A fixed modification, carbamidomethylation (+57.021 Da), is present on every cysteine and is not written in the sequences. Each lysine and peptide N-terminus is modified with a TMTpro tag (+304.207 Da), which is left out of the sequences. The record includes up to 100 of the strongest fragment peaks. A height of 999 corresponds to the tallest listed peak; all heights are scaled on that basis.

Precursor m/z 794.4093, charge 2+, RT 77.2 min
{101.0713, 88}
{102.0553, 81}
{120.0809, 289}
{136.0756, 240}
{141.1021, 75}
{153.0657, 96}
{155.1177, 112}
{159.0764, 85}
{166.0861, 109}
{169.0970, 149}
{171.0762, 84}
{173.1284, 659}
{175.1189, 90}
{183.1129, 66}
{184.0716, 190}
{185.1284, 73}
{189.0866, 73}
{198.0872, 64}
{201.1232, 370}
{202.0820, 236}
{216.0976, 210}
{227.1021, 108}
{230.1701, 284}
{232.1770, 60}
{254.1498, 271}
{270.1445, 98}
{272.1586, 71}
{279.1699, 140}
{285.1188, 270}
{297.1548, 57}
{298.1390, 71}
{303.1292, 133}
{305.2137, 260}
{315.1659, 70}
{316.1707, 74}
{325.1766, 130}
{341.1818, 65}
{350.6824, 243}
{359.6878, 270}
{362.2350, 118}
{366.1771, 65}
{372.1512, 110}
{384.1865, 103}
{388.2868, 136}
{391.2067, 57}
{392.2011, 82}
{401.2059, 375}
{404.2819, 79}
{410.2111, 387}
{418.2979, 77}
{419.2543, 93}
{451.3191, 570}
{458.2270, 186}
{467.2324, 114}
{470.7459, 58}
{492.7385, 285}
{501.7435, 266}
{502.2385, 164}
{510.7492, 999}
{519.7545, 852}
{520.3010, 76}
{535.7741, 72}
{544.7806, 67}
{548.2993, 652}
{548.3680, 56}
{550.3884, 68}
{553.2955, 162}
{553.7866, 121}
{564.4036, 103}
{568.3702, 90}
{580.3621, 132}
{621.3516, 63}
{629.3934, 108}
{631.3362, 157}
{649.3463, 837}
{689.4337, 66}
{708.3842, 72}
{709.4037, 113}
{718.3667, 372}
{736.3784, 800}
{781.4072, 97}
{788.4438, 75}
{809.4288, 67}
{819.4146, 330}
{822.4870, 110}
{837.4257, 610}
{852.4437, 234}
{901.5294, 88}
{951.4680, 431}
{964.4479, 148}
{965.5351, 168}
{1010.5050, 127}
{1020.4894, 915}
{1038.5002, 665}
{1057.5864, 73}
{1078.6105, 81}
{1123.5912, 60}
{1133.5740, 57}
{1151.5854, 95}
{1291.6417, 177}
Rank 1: GGETSTNSIASIF (99%)
Formula: C62[13C]7H111N15[15N]2O25
Calculated monoisotopic mass: 1586.8113 Da
Precursor mass error: -4.5 ppm
Cleavage: one end was not made by the enzyme
Residues the ladder does not order: A10-S11
Fragment assignments:
y1 166.0861
y2 279.1699
y8 852.4437
b1 362.2350
b2 419.2543
b3 548.2993
b4 649.3463
b5 736.3784
b6 837.4257
b7 951.4680
b8 1038.5002
b9 1151.5854
b4-H2O 631.3362
b5-H2O 718.3667
b6-H2O 819.4146
b8-H2O 1020.4894
b9-H2O 1133.5740
b11-H2O 1291.6417
a3 520.3010
a4 621.3516
a5 708.3842
a6 809.4288
a8 1010.5050
a9 1123.5912
internal SIA-H2O 254.1498
internal SIA 272.1586
internal STN-H2O 285.1188
internal NSI-H2O 297.1548
internal STN 303.1292
internal NSI 315.1659
immonium E 102.0553
immonium F 120.0809
cleaved tag 305.2137

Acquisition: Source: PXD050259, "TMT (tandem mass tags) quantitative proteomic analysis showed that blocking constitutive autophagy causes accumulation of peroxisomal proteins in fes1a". The biological source of the sample is Arabidopsis thaliana. Experimental condition: material: seedlings; medium: MS solid medium. The peptides result from digestion with trypsin. Instrument = Q Exactive HF; fragmentation = HCD.